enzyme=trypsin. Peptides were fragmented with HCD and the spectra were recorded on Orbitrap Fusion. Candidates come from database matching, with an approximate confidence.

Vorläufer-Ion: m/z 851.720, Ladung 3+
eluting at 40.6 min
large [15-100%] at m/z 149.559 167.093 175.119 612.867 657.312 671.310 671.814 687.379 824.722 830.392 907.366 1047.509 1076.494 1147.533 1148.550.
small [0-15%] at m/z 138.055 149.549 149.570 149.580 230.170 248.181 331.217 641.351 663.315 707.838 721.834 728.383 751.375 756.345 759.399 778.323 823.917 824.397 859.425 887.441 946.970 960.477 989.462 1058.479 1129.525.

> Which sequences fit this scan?
[+229.1629]-TYFSC[+57.0215]TSAH[+57.0215]TSTGDGTAM[+15.9949]VTR - high, 90%

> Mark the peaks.
175.119 [y1]; 230.170 [cleaved tag]; 331.217 [b1]; 641.351 [b3]; 671.310 [b9^2+]; 671.814 [b9^2+ iso1]; 687.379 [y7-64]; 721.834 [b10^2+]; 728.383 [b4]; 751.375 [y7]; 756.345 [b11-18^2+]; 830.392 [prec-64^3+]; 859.425 [y9-64]; 960.477 [y10-64]; 989.462 [b6]; 1047.509 [y11-64]; 1058.479 [b7-18]; 1076.494 [b7]; 1129.525 [b8-18]; 1147.533 [b8]; 1148.550 [y12-64]

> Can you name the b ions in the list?
b1, b3, b4, b6, b7, b8, b9 and b10.

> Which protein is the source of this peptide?
Succinate dehydrogenase [ubiquinone] flavoprotein subunit, mitochondrial (SDHA, Q0QF01), residues 262 to 282 (not unique: other genes encoding it, 6).